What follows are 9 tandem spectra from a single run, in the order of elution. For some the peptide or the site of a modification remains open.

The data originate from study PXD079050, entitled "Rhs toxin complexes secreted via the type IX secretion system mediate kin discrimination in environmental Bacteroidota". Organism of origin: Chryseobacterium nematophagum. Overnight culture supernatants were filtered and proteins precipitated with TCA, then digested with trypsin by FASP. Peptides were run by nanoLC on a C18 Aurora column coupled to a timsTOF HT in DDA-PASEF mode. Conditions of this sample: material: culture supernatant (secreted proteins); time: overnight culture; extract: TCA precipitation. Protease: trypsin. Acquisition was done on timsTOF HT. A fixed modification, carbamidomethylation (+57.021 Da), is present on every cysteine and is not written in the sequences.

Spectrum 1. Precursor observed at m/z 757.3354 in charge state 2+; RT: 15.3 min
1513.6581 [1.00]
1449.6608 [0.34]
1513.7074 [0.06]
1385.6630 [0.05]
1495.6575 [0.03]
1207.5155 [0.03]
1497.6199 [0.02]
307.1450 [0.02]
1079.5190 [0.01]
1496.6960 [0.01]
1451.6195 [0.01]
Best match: LRNQTGAGM[+15.9949]M[+15.9949]DCK
Match confidence: 0.60
Not ruled out: other (confidence 0.40)
Labelled peaks: 307.15 y2, 1207.52 b11, 1513.66 precursor

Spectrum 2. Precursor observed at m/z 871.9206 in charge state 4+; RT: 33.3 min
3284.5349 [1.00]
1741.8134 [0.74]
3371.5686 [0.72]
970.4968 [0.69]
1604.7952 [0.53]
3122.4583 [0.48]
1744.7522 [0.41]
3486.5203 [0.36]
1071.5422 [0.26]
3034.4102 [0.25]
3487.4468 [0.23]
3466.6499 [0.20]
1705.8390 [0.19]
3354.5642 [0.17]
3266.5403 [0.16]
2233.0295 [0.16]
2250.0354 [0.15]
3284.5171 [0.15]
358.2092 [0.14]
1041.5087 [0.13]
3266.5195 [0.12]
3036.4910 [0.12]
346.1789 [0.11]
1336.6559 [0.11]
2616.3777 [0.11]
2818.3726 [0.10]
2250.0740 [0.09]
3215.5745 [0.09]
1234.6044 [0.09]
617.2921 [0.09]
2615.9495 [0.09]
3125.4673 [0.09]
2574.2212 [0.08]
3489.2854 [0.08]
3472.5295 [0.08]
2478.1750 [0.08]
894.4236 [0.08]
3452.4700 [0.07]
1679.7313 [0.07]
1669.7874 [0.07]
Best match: ISYSTDNINTSKYEYTPTATYTPSGDQKPNK
Match confidence: 0.90
Formula: C152H230N38O56
Labelled peaks: 346.18 b3-H2O, 358.21 y3, 894.42 b8, 970.50 y9, 1071.54 y10, 1234.60 y11, 1604.80 y15, 1669.79 b30^2, 1705.84 y16, 2233.03 b20-H2O, 2574.22 y23-NH3, 2818.37 y25, 3034.41 y27, 3266.52 y29-H2O, 3284.52 y29, 3354.56 y30-NH3, 3371.57 y30

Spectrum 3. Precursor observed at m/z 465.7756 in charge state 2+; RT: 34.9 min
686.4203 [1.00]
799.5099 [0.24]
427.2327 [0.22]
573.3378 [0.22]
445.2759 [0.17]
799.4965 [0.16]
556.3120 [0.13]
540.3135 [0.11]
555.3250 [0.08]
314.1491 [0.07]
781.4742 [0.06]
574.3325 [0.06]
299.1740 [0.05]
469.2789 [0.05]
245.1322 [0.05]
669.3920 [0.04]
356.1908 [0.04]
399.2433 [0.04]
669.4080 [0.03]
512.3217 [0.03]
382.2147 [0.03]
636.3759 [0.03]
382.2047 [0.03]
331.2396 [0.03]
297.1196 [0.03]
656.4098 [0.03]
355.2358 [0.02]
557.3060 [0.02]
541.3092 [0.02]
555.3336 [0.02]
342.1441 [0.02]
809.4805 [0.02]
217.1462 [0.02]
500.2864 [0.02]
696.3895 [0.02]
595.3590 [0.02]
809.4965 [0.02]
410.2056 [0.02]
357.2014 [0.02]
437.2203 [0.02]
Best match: MLIQNALK
Match confidence: 0.99
Formula: C41H75N11O11S
Labelled peaks: 245.13 b2, 299.17 int. NAL, 314.15 int. QNA, 331.24 y3, 355.24 int. LIQ, 356.19 int. IQN, 427.23 int. IQNA, 445.28 y4, 469.28 int. LIQN, 556.31 y5-NH3, 573.34 y5, 669.39 y6-NH3, 686.42 y6, 799.51 y7

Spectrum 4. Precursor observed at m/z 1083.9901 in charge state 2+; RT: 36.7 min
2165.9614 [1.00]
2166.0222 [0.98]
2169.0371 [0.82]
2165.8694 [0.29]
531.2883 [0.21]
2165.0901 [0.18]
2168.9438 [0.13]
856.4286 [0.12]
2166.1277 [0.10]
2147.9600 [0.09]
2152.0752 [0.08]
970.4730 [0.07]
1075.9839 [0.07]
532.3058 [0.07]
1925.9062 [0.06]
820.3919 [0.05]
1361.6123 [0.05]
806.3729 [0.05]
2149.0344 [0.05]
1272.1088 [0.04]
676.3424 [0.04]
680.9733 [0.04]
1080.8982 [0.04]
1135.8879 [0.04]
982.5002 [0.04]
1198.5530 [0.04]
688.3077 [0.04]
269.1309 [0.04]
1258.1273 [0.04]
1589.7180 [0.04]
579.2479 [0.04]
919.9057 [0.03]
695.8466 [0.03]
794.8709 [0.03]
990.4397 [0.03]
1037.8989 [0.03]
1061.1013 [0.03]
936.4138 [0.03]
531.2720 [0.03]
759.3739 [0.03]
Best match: ENAYTINFEDNPNNPGTTR
Match confidence: 0.90
Formula: C91H135N27O35
Labelled peaks: 531.29 y5, 579.25 b5, 759.37 y7, 794.87 y14^2, 806.37 b7, 856.43 y8, 936.41 b8-NH3, 970.47 y9, 1361.61 y12

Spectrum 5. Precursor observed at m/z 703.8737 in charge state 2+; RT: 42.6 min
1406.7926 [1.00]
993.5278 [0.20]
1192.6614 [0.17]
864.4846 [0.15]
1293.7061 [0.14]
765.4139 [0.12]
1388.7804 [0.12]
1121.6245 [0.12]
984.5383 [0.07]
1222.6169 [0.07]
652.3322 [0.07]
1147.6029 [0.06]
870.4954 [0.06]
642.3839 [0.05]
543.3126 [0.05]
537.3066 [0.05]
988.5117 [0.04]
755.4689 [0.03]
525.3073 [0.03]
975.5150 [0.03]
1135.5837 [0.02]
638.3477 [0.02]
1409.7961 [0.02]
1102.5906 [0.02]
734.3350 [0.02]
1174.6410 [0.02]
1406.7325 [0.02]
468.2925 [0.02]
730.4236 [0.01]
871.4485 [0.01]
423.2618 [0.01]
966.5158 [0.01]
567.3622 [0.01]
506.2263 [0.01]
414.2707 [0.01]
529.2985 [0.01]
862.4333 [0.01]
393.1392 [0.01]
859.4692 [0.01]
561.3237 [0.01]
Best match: AISFEEYVHIAK
Match confidence: 0.90
Formula: C66H99N15O19
Labelled peaks: 468.29 y4, 567.36 y5, 730.42 y6, 859.47 y7, 988.51 y8, 1135.58 y9, 1222.62 y10, 1406.73 precursor
Probable co-eluting peptide: LTAKEVIDNYLK (2+, m/z 703.90): 414.27 b4, 423.26 y3, 537.31 y4, 543.31 b5, 642.38 b6, 652.33 y5, 755.47 b7, 765.41 y6, 864.48 y7, 870.50 b8, 984.54 b9, 993.53 y8, 1121.62 y9, 1147.60 b10, 1192.66 y10, 1293.71 y11

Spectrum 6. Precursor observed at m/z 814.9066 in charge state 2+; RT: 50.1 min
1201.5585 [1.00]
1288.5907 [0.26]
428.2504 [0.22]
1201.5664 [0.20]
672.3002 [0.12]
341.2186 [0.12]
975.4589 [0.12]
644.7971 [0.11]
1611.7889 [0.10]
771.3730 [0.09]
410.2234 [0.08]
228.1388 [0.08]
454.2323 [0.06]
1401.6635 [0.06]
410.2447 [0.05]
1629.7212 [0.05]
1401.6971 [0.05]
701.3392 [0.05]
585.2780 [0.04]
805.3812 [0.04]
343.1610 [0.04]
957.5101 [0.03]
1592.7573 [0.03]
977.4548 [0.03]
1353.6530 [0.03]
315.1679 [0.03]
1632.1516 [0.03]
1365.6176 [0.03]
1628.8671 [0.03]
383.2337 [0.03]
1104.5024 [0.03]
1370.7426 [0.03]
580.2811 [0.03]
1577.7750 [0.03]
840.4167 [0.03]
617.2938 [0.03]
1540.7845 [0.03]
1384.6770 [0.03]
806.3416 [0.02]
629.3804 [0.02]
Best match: INISPEGFVSMYGSK
Match confidence: 0.99
Formula: C73H113N17O23S
Labelled peaks: 228.14 b2, 315.17 int. NIS, 341.22 b3, 410.24 b4-H2O, 428.25 b4, 454.23 y4, 585.28 y5, 617.29 int. PEGFVS, 644.80 y12^2, 672.30 y6, 701.34 y13^2, 771.37 y7, 840.42 b8-H2O, 957.51 b9, 975.46 y9, 1104.50 y10, 1201.56 y11, 1288.59 y12, 1401.66 y13

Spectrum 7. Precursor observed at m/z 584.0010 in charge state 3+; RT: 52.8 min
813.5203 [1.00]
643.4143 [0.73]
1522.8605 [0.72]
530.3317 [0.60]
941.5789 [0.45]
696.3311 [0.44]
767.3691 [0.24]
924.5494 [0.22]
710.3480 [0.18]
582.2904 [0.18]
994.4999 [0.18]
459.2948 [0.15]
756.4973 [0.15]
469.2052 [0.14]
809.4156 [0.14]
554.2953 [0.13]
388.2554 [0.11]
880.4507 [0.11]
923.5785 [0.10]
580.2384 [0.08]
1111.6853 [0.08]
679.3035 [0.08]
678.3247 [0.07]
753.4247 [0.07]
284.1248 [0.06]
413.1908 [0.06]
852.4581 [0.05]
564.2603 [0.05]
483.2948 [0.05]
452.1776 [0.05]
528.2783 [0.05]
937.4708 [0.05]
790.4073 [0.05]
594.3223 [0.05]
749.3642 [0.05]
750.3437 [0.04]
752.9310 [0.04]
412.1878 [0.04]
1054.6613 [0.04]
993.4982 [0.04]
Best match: VQPADQGLQGLIAAGLAK
Match confidence: 0.99
Formula: C77H132N22O24
Labelled peaks: 284.12 int. PAD, 388.26 y4, 459.29 y5, 469.21 int. PADQG, 530.33 y6, 582.29 int. PADQGL, 643.41 y7, 678.32 b7-H2O, 679.30 b7-NH3, 696.33 b7, 752.93 y16-H2O^2, 753.42 y16-NH3^2, 756.50 y8, 809.42 b8, 813.52 y9, 924.55 y10-NH3, 937.47 b9, 941.58 y10, 994.50 b10, 1054.66 y11, 1111.69 y12, 1522.86 y16

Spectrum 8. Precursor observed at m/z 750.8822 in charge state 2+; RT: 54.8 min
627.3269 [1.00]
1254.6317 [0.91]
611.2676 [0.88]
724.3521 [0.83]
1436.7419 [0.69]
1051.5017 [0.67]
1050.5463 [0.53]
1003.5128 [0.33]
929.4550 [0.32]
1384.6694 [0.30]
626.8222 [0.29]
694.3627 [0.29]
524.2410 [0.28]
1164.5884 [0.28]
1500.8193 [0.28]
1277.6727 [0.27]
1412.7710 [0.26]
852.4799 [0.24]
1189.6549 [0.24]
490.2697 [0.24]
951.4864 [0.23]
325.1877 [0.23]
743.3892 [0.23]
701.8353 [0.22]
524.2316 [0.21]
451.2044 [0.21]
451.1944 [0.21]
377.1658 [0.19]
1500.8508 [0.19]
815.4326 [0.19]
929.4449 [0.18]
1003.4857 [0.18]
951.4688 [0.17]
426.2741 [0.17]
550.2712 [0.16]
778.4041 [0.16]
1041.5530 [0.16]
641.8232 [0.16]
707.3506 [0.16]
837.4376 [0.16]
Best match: VM[+15.9949]GFVNILSFDDK
Match confidence: 0.99
Formula: C68H105N15O21S
Labelled peaks: 377.17 y3, 451.20 b4, 524.23 y4, 550.27 b5, 611.27 y5, 724.35 y6, 837.44 y7, 951.49 y8, 1050.55 y9, 1254.63 y11, 1384.67 y12-NH3

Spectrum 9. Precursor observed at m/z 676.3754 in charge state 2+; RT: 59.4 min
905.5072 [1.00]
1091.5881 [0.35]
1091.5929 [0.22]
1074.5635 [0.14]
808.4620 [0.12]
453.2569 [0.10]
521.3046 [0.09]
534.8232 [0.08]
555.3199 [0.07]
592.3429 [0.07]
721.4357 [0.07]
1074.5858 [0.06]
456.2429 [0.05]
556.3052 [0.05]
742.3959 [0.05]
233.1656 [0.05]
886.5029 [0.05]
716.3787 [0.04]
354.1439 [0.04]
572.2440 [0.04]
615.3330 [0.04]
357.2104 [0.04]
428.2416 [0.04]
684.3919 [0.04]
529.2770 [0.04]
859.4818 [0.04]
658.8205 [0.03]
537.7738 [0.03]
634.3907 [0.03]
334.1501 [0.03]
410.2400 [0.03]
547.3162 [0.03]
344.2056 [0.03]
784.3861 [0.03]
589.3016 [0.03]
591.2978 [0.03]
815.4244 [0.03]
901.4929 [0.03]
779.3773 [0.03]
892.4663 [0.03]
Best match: IFWPSSIAVFGK
Match confidence: 0.99
Formula: C68H98N14O15
Labelled peaks: 233.17 a2, 453.26 y9^2, 456.24 int. PSSIA, 521.30 y5, 634.39 y6, 808.46 y8, 905.51 y9, 1074.56 y10-NH3, 1091.59 y10